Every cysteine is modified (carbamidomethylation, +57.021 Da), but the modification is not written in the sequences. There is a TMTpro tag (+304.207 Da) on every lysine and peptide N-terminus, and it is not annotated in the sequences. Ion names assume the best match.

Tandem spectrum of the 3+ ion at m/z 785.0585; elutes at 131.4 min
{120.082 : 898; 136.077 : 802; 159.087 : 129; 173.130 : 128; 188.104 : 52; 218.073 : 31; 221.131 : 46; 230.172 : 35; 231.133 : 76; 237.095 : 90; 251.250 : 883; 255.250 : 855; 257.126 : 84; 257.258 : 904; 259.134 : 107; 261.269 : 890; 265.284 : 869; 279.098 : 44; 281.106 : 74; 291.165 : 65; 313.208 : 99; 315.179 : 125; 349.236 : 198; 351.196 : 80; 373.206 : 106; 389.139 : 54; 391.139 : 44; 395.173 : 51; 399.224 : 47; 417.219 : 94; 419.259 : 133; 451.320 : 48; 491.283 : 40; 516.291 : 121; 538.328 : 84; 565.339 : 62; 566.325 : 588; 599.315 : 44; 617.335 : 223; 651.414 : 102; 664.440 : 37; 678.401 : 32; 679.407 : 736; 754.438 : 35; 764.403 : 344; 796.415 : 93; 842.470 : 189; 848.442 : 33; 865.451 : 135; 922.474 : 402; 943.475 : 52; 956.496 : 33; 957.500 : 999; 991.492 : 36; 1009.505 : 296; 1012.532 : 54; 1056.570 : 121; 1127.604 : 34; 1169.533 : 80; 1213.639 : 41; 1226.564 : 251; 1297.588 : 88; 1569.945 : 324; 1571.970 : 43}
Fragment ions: y3 at 417.219 | y4 at 516.291 | y5 at 617.335 | y6 at 764.403 | y7 at 865.451 | y8 at 922.474 | y9 at 1009.505 | y10 at 1169.533 | y11 at 1226.564 | y12 at 1297.588 | b1 at 419.259 | b2 at 566.325 | b3 at 679.407 | b4 at 842.470 | b5 at 957.500 | b6 at 1056.570 | b7 at 1127.604 | y9-H2O at 991.492 | a2 at 538.328 | a3 at 651.414 | int(YD) at 279.098 | immonium F at 120.082 | immonium Y at 136.077
Putative peptide: NFLYDVAGCSGTFTVQNR (prob. 0.99)
PTMs: only the fixed ones
Elemental formula: C97[13C]7H158N26[15N]2O32S
Theoretical neutral mass: 2352.1493 Da
Precursor error: +1.8 ppm
Explained intensity: 49%
Cleavages seen: 15 of 17
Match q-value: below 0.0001

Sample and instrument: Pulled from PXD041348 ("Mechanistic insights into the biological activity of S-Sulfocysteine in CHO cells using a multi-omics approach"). This one is from Cricetulus griseus. The sample: run type: fraction series; strain: CHO-K1 GS; material: cells; extract: tryptic peptides, high pH reversed-phase fraction; fraction: fraction 4. For digestion, trypsin was used. Data acquired on timsTOF Pro.